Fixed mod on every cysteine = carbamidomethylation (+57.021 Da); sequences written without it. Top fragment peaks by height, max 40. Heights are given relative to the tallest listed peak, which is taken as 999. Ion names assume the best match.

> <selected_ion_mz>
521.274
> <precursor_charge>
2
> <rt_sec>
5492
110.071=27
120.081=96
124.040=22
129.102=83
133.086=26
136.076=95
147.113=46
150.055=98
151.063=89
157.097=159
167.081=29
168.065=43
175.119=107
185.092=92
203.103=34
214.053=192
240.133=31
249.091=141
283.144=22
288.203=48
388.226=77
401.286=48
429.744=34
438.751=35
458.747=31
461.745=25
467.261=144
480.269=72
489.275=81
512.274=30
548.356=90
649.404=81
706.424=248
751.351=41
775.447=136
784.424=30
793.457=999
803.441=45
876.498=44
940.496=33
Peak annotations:
y1	175.119
y2	288.203
y3	401.286
y4	548.356
y5	649.404
y6	706.424
y7	793.457
y8	940.496
b2	249.091
y7-18	775.447
y7-18(2+)	388.226
y8-64	876.498
y8-18(2+)	461.745
b2-64	185.092
parent-64(2+)	489.275
parent-18(2+)	512.274
Imm-F	120.081
ID: TM(ox)SGTFLLR
Confidence: 99%
Close rivals: n/a
Modifications: oxidation on M2; Molecular formula: C45H76N12O14S; Matched intensity: 62%; Bonds covered: 8 of 8

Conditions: The biological source of the sample is Homo sapiens. Digestion protease: trypsin. The method of fragmentation was HCD.